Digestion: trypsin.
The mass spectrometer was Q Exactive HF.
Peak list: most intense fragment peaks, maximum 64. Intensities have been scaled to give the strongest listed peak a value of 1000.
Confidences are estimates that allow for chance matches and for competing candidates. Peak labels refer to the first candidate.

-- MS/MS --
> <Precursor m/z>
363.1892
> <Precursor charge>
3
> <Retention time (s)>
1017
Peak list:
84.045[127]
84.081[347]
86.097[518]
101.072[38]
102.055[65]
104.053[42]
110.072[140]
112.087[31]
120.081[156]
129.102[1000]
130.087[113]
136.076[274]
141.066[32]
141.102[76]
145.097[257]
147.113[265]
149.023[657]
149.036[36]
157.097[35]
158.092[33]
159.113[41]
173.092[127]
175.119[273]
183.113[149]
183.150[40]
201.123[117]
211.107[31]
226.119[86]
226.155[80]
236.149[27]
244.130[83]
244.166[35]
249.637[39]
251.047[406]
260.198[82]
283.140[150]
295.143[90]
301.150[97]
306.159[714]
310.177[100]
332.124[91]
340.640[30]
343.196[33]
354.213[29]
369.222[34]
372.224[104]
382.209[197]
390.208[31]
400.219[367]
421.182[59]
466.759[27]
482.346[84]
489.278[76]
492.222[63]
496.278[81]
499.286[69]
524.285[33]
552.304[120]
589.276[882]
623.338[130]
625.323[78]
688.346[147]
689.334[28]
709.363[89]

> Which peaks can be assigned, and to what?
175.119 (y1 +R), 306.159 (y2 +M), 421.182 (y3 +D), 492.222 (y4 +A), 589.276 (y5 +P), 295.143 (y5²⁺), 688.346 (y6 +V), 157.097 (b2 +VG), 400.219 (b4 +DK), 499.286 (b5 +V), 158.092 (y1-NH3), 382.209 (b4-H2O), 129.102 (a2), 244.130 (a3), 372.224 (a4), 301.150 (internal-GDK), 343.196 (internal-DKV), 84.081 (immonium K-NH3), 104.053 (immonium M), 112.087 (immonium R-NH3)

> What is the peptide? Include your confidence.
VGDKVPADMR
Chance of being right: 99%